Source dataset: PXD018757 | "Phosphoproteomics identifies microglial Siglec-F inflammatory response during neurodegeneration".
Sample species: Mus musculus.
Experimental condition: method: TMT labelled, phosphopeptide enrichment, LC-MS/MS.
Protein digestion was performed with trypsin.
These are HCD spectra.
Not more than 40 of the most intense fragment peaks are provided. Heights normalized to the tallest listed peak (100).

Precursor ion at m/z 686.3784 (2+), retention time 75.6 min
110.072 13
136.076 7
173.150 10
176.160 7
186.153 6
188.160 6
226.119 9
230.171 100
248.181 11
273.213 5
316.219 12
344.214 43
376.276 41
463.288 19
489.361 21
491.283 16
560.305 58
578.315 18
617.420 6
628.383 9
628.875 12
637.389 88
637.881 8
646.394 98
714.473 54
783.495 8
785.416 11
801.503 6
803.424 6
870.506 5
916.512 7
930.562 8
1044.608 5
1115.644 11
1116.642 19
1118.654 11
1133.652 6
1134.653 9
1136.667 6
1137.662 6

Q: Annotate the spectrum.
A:
- 376.28: y1 +K(tmt)
- 489.36: y2 +I
- 617.42: y3 +Q
- 714.47: y4 +P
- 344.21: b1 +(tmt)-N
- 491.28: b2 +F
- 783.50: y5-H3PO4
- 930.56: y6-H3PO4
- 560.31: b3-H3PO4
- 785.42: b5-H3PO4
- 316.22: a1
- 463.29: a2
- 637.39: precursor-H3PO4^2
- 226.12: internal-PQ
- 230.17: whole tag

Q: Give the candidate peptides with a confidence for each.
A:
  (tmt)-NFS(ph)PQIK(tmt) | confident, 99%

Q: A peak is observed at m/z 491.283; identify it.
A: Ion: b2. m/z: 491.283. Corresponds to the first 2 residues (NF), charge 1+.

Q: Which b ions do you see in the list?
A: b1 and b2.

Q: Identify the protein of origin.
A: Transient receptor potential cation channel subfamily V member 2 (Trpv2, Q9WTR1), residues 45 to 51.

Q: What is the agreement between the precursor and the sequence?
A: Taking 686.3755 as the calculated m/z, the error equals +4.2 ppm.